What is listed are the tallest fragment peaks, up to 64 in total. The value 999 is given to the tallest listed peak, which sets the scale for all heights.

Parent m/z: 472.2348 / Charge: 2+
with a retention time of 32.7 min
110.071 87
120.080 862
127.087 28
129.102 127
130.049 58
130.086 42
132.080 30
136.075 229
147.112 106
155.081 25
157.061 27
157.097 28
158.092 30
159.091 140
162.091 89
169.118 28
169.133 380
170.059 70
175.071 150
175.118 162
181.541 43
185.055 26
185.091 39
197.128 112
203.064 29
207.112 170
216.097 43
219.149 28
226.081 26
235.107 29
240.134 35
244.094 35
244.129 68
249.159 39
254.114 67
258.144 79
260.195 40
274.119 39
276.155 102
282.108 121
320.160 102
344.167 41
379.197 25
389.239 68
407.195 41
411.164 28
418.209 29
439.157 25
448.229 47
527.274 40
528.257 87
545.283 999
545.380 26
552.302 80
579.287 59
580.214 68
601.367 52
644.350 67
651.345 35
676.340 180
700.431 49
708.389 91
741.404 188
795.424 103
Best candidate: DSPVPSWR - very high, 99%
Theoretical neutral mass: 942.4559 Da | Error: -0.9 ppm | Share of listed intensity explained: 33% | Backbone bonds with an ion: 5 of 7 | Source protein: 2'-5'-oligoadenylate synthase-like protein 1 (Oasl1, Q8VI94) | Location: 336-343 | Species: Mus musculus | Order not fixed by the main ion series: D1-S2, S6-W7
Fragment annotation: y1-NH3 (158.092) | imm W (159.091) | a2 (175.071) | y1 (175.118) | b2-H2O (185.055) | b2 (203.064) | b3-H2O (282.108) | y2-NH3 (344.167) | y3 (448.229) | y4-H2O (527.274) | y4-NH3 (528.257) | y4 (545.283) | y5 (644.350) | y6 (741.404)
Likely co-fragmented peptide: FSGVYLEK, charge 2, m/z 471.75; its peaks: y1 (147.112) | b2 (235.107) | y2 (276.155) | y3 (389.239) | y4 (552.302) | y6 (708.389) | y7 (795.424)

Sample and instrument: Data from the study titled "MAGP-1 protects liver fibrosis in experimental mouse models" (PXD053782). Sample: Mus musculus. Experimental condition: material: liver extracellular matrix scaffold; genotype: wild type (Mfap2+/+ littermate); treatment: carbon tetrachloride (CCl4) injection; time: 8 weeks of CCl4; extract: decellularized insoluble matrix, in-solution digest. Digestion enzyme: trypsin. Acquisition details: instrument LTQ Orbitrap Elite, fragmentation HCD.